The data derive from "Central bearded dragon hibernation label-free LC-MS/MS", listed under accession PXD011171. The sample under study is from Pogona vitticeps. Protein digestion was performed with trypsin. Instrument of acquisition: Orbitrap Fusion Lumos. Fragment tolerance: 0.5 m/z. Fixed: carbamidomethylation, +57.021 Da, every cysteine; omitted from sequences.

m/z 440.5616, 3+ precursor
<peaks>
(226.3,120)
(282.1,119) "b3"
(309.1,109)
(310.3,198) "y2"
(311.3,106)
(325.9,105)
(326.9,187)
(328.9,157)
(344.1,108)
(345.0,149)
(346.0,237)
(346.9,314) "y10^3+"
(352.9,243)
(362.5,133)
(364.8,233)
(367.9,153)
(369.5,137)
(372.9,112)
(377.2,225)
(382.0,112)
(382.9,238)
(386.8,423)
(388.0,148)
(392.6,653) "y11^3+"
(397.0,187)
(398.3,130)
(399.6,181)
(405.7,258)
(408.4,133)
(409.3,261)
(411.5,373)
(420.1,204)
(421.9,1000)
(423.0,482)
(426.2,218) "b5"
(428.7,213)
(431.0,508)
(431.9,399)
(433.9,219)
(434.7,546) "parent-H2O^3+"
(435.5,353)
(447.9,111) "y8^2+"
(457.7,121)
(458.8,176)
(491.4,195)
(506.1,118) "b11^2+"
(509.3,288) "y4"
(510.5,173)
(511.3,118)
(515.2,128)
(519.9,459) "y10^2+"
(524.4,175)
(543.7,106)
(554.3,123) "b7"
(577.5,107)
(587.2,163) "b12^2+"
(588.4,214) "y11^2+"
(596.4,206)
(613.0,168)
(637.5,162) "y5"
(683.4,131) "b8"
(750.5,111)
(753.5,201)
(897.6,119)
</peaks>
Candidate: SGHGSAGEKAKYK
Estimated probability: 99%
Mods: none | Chemical formula: C56H90N18O19 | Calculated monoisotopic mass: 1318.6630 Da | Bonds covered: 8 of 12 | Source protein: Cytochrome b-c1 complex subunit 2, mitochondrial (UQCRC2, A0A6J0U360) | Organism: Pogona vitticeps | Neutral mass: 1318.663 Da | Stretches of unproven order: S1-G2, G4-S5, A6-G7, A10-K11